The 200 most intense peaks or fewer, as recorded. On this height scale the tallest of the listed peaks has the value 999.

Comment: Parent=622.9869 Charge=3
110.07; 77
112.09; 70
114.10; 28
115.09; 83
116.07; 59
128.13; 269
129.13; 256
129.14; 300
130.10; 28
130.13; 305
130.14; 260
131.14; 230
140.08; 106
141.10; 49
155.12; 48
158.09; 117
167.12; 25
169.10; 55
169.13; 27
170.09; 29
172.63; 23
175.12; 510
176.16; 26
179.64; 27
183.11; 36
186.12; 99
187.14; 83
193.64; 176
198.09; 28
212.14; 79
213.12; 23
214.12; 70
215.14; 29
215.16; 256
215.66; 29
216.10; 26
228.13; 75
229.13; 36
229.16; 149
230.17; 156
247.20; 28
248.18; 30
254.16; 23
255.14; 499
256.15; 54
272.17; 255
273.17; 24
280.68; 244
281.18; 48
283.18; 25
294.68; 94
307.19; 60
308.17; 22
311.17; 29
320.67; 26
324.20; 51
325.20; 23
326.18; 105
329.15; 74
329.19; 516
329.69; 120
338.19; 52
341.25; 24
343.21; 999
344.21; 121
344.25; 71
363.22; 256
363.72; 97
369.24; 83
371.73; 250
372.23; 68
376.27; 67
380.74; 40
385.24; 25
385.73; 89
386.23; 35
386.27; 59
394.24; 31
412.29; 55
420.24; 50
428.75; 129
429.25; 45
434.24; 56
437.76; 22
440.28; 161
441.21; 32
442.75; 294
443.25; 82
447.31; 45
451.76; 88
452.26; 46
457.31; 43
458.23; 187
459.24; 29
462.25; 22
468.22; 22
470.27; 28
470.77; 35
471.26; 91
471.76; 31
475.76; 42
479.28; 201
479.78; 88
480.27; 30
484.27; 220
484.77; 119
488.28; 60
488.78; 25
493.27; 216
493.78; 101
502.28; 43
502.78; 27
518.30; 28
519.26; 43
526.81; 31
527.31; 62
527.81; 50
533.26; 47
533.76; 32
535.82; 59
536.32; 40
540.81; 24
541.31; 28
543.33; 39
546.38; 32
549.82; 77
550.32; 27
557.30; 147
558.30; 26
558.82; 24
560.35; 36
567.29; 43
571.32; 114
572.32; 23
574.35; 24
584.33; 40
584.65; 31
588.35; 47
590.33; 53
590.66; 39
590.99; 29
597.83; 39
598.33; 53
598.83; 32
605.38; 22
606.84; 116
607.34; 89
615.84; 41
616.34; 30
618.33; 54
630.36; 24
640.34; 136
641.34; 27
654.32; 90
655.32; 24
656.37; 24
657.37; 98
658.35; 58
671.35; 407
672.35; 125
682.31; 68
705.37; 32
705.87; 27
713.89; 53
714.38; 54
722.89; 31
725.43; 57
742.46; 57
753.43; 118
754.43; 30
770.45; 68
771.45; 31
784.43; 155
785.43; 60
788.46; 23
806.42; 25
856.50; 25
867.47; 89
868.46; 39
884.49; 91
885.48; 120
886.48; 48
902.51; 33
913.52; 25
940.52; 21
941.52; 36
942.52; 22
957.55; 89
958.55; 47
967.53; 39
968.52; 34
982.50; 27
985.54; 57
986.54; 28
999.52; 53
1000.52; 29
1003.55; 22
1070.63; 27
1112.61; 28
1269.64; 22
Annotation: [(343.21, "y3"), (329.19, "b4-H3PO4++"), (175.12, "y1"), (255.14, "y2-NH3"), (671.35, "y6"), (130.13, "tag reporter"), (129.14, "tag reporter"), (442.75, "b6-H3PO4++"), (128.13, "tag reporter"), (130.14, "tag reporter"), (129.13, "tag reporter"), (272.17, "y2"), (131.14, "tag reporter"), (493.27, "b7-H3PO4++"), (458.23, "y4"), (193.64, "b1++"), (440.28, "b2-NH3"), (230.17, "cleaved tag"), (784.43, "y7"), (229.16, "b2++"), (557.30, "y5"), (672.35, "y6 M+1"), (344.21, "y3 M+1"), (885.48, "y8"), (329.69, "b4-H3PO4++ M+1"), (158.09, "y1-NH3"), (606.84, "b9-H3PO4++"), (571.32, "b3-NH3"), (326.18, "y3-NH3"), (493.78, "b7-H3PO4++ M+1"), (186.12, "int(NV-CO)"), (657.37, "b4-H3PO4"), (294.68, "b3++"), (884.49, "b6-H3PO4"), (654.32, "y6-NH3"), (867.47, "y8-H2O"), (607.34, "b9-H3PO4++ M+1"), (385.73, "b5-H3PO4++"), (187.14, "int(TL-CO)"), (443.25, "b6-H3PO4++ M+1"), (549.82, "b8-H3PO4++"), (228.13, "int(LN)"), (329.15, "int(NVD)"), (214.12, "int(NV)"), (112.09, "immonium R-NH3"), (770.45, "b5-H3PO4"), (785.43, "y7 M+1"), (386.27, "b1"), (985.54, "b7-H3PO4"), (434.24, "y8-H2O++"), (169.10, "int(AP)"), (256.15, "y2-NH3 M+1"), (714.38, "b11-H3PO4++ M+1"), (590.33, "prec-H3PO4+++"), (999.52, "y9"), (713.89, "b11-H3PO4++"), (141.10, "int(AP-CO)"), (886.48, "y8 M+1"), (533.26, "b7-H2O++"), (588.35, "b3"), (457.31, "b2"), (868.46, "y8-H2O M+1"), (560.35, "a3"), (386.23, "b5-H3PO4++ M+1"), (441.21, "y4-NH3"), (533.76, "b7-H2O++ M+1"), (459.24, "y4 M+1"), (215.14, "int(TL)"), (1000.52, "y9 M+1"), (1112.61, "y10"), (986.54, "b7-H3PO4 M+1"), (198.09, "int(NT-H2O)"), (550.32, "b8-H3PO4++ M+1"), (982.50, "y9-NH3"), (216.10, "int(NT)"), (656.37, "b10-H3PO4++"), (273.17, "y2 M+1"), (655.32, "y6-NH3 M+1"), (254.16, "y2-H2O"), (325.20, "y3-H2O"), (572.32, "b3-NH3 M+1")]
Candidates, best first: {"[+229.1629]-RAMS[+79.9663]LNTLNVDAPR": "98%"}
Modifications: a TMT 6/10/11-plex tag on the N-terminus and phosphorylation on S4; Formula: C72[13C]4H133N23[15N]O26PS; Monoisotopic mass: 1865.9386 Da; Mass error: +0.2 ppm; Matched intensity: 61%; From protein: Kinesin light chain 3 (KLC3, Q6P597); Protein positions: 463-476; Precursor neutral mass: 1865.939 Da; Order not shown by the fragments: none

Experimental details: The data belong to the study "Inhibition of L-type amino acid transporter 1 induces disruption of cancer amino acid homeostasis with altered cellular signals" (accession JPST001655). Source species: Homo sapiens. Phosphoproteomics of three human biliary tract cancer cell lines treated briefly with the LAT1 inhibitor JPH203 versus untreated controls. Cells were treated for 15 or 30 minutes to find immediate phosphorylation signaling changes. Conditions of this sample: material: biliary tract cancer cells; strain: KKU-213; time: 30 min; extract: Fe(III)-IMAC phosphopeptide enrichment. Peptides were produced with trypsin as the protease. Data acquired on Q Exactive.